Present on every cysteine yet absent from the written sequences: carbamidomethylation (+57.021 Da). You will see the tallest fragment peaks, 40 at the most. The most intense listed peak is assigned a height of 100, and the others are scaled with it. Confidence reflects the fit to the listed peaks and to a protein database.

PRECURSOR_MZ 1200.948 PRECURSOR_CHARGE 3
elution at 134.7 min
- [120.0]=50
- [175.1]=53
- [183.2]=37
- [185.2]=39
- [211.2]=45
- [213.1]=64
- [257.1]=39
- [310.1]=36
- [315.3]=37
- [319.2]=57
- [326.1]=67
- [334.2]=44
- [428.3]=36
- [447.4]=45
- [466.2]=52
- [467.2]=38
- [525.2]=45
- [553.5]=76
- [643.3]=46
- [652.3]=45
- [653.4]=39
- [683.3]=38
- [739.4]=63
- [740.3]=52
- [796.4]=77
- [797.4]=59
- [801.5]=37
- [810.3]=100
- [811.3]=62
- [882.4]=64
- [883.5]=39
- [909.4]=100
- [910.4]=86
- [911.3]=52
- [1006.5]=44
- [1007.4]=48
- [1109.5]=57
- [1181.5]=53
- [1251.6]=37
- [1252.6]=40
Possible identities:
1) DNRPVTLPIVFADMPDLAQQQAASIVASWFGSR - near certain, 99%
Modified residues: none
Chemical formula: C161H250N44O48S
Share of listed intensity explained: 50%
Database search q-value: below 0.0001
Measured neutral mass: 3599.822 Da
Order not fixed by the main ion series: D1-T6, A12-Q21, S24-I25, G31-S32
Ion assignments: 175.1 is y1; 319.2 is y3; 466.2 is y4; 652.3 is y5; 739.4 is y6; 810.3 is y7; 909.4 is y8; 1109.5 is y10; 1251.6 is y12; 683.3 is b6; 796.4 is b7; 447.4 is b8++; 1006.5 is b9; 553.5 is b10++; 1252.6 is b11; 213.1 is b2-NH3; 120.0 is F immonium; 811.3 is y7 iso1

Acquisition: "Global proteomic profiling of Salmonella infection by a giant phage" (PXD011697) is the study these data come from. In terms of species, the sample is from Salmonella phage SPN3US. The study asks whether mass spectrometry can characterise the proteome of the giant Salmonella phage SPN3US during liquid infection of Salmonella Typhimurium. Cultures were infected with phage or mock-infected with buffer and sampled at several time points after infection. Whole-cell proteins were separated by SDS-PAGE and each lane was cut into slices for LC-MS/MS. The sample: material: cells; medium: M9CA medium with glucose. Protease used: trypsin. Acquired on Orbitrap Fusion Lumos. Low-resolution MS/MS; allow 0.5 m/z on fragment masses.